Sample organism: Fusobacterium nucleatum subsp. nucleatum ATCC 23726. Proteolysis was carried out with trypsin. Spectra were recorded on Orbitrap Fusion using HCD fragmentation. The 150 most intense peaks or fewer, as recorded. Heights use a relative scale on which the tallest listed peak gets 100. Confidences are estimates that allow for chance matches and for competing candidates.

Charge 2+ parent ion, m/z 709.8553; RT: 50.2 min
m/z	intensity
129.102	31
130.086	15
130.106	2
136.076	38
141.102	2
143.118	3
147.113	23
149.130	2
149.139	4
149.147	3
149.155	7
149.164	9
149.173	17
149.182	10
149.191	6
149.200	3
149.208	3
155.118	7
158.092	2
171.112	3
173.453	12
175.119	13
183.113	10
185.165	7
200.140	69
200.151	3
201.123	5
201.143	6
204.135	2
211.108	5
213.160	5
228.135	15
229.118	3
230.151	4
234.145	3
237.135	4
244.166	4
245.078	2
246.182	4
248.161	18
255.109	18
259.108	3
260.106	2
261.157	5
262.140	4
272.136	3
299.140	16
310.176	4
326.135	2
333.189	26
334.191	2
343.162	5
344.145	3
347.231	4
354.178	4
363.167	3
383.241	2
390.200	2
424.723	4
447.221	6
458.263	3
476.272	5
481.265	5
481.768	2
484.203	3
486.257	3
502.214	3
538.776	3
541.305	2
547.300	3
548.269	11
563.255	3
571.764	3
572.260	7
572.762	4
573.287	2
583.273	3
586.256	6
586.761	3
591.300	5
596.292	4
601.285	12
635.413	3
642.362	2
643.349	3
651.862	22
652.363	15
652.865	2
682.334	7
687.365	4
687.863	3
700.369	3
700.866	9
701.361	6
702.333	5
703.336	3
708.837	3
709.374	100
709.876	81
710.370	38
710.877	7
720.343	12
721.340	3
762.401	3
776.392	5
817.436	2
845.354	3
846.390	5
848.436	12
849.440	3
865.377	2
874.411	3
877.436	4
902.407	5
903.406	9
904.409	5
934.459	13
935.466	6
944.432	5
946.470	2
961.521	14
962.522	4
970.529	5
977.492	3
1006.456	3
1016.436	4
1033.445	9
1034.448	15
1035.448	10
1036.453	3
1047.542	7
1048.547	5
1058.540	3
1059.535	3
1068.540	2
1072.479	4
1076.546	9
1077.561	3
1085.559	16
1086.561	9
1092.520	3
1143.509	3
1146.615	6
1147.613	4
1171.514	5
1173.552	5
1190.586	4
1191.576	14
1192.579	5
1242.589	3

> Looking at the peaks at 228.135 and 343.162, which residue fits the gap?
The spacing of 115.027 matches aspartate (D), whose residue mass is 115.027.

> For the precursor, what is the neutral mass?
1417.696 Da, which is the difference m/z − 1.00728 multiplied by 2.

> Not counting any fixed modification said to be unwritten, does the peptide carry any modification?
Yes. Mods: deamidation on N4.

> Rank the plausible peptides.
NIDN[Deamidated]LKEDEVTK
Probability correct: 0.99

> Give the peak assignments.
y1 (147.113); y2 (248.161); y3 (347.231); y4 (476.272); y5 (591.300); y6 (720.343); y7 (848.436); y7++ (424.723); y8 (961.521); y8++ (481.265); y9 (1076.546); y9++ (538.776); y10 (1191.576); y10++ (596.292); b2 (228.135); b3 (343.162); b9 (1072.479); y1-H2O (129.102); y1-NH3 (130.086); y2-H2O (230.151); y4-H2O (458.263); y5-H2O (573.287); y6-H2O (702.333); y9-H2O (1058.540); b2-NH3 (211.108); b3-NH3 (326.135); a2 (200.140); int IDN[Deamidated] (344.145); int N[Deamidated]LKE (486.257); int KEDE (502.214); y1-H2O isotope (130.106); a2 isotope (201.143); y8++ isotope (481.768); y6-H2O isotope (703.336); y7 isotope (849.440); y8 isotope (962.522); y9-H2O isotope (1059.535); y10 isotope (1192.579)

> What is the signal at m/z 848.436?
m/z 848.436 represents y7, namely the last 7 residues (KEDEVTK), charge 1+.

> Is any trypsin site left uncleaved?
Yes, 1: after K6.

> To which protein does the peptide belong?
Acetyl-coenzyme A carboxylase carboxyl transferase subunit beta (accD, Q8RGA0), residues 44 to 55.